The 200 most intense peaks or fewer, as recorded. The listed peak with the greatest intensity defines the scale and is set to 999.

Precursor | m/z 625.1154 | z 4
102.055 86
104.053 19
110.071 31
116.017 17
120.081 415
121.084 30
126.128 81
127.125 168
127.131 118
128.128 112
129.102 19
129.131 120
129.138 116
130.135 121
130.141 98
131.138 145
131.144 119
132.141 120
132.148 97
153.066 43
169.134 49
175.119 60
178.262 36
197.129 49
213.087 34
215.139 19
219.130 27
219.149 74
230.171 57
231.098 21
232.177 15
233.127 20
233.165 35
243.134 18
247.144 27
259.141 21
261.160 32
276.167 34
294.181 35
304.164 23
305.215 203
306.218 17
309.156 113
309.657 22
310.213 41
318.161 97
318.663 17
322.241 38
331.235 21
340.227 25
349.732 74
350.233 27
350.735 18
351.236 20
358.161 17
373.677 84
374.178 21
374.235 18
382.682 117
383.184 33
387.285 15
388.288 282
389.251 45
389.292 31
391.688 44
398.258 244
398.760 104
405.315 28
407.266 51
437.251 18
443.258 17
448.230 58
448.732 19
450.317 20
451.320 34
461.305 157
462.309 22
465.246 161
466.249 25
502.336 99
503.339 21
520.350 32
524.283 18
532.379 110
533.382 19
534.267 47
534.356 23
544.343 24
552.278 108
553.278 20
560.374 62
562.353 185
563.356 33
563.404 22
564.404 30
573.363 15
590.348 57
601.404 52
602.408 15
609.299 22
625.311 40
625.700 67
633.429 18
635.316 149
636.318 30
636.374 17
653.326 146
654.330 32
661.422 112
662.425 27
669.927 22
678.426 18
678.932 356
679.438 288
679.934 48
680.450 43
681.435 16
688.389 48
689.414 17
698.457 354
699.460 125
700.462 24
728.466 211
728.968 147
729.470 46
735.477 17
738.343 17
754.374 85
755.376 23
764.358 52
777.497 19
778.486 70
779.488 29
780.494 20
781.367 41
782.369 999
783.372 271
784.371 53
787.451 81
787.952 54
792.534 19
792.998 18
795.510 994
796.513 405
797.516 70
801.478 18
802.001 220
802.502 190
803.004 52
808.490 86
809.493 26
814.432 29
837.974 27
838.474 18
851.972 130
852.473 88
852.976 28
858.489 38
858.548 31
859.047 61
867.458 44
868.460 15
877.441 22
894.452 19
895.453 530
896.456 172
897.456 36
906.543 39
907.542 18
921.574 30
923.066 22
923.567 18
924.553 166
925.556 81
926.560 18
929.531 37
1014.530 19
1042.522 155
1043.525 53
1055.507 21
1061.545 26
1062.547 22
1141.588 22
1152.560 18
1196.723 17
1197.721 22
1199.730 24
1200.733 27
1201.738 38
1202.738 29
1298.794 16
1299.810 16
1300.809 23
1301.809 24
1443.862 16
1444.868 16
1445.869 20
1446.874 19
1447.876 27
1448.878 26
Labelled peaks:
y1	175.119
y2	276.167
y3	389.251
y4	502.336
y5	601.404
y6	698.457
y6(2+)	349.732
y7	795.510
y7(2+)	398.258
y8	924.553
y9(2+)	678.932
y10(2+)	728.466
y11(2+)	802.001
y12(2+)	858.548
y13(2+)	923.066
b1	465.246
b2	552.278
b3	653.326
b4	782.369
b5	895.453
b6	1042.522
b7	1141.588
b8(2+)	787.451
b9(2+)	851.972
y2-NH3	259.141
y6-H2O	680.450
y6-NH3	681.435
y7-H2O	777.497
y7-NH3	778.486
y8-H2O	906.543
y9-H2O(2+)	669.927
y11-H2O(2+)	792.998
b2-H2O	534.267
b3-H2O	635.316
b4-H2O	764.358
b5-H2O	877.441
a1	437.251
a2	524.283
a4	754.374
a5	867.458
a6	1014.530
PV-CO internal	169.134
PV internal	197.129
TE-H2O internal	213.087
IT internal	215.139
FV-CO internal	219.149
TE internal	231.098
LF-CO internal	233.165
EL internal	243.134
FV internal	247.144
LF internal	261.160
PPV internal	294.181
PVL internal	310.213
PPVL internal	407.266
PPVLI internal	520.350
VK[TMTpro] internal	532.379
K[TMTpro]E-CO internal	534.356
K[TMTpro]E-H2O internal	544.343
K[TMTpro]E internal	562.353
VK[TMTpro]E internal	661.422
LFVK[TMTpro] internal	792.534
FVK[TMTpro]E internal	808.490
E immonium	102.055
F immonium	120.081
intact tag	305.215
reporter	126.128
reporter	127.125
reporter	127.131
reporter	128.128
reporter	129.131
reporter	129.138
reporter	130.135
reporter	130.141
reporter	131.138
reporter	131.144
reporter	132.141
reporter	132.148
F immonium 13C	121.084
intact tag 13C	306.218
y6(2+) 13C	350.233
y6(2+) 13C2	350.735
y7(2+) 13C	398.760
b1 13C	466.249
y4 13C	503.339
VK[TMTpro] internal 13C	533.382
b2 13C	553.278
K[TMTpro]E internal 13C	563.356
y5 13C	602.408
b3-H2O 13C	636.318
b3 13C	654.330
VK[TMTpro]E internal 13C	662.425
y9(2+) 13C	679.438
y9(2+) 13C2	679.934
y6 13C	699.460
y6 13C2	700.462
y10(2+) 13C	728.968
y10(2+) 13C2	729.470
a4 13C	755.376
y7-NH3 13C	779.488
y7-NH3 13C2	780.494
b4 13C	783.372
b4 13C2	784.371
b8(2+) 13C	787.952
y7 13C	796.513
y7 13C2	797.516
y11(2+) 13C	802.502
y11(2+) 13C2	803.004
FVK[TMTpro]E internal 13C	809.493
b9(2+) 13C	852.473
b9(2+) 13C2	852.976
y12(2+) 13C	859.047
a5 13C	868.460
b5 13C	896.456
b5 13C2	897.456
y8-H2O 13C	907.542
y13(2+) 13C	923.567
y8 13C	925.556
y8 13C2	926.560
b6 13C	1043.525
Assignment: [TMTpro]-C[Carbamidomethyl]STELFVK[TMTpro]EPPVLITR, secure
Molecular formula: C101[13C]14H191N23[15N]4O31S; Theoretical neutral mass: 2496.4271 Da; Error: +2.2 ppm; Matched intensity: 81%; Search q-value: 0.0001; Source protein: Myosin-binding protein C, cardiac-type (Mybpc3, O70468); Measured neutral mass: 2496.432 Da

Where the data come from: The sample under study is from Mus musculus. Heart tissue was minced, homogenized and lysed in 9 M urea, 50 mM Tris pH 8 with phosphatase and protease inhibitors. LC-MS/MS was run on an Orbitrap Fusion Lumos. Sample details: material: heart. Peptides were generated by digestion with trypsin. The measurements used Orbitrap Fusion Lumos as the mass spectrometer and HCD for fragmentation.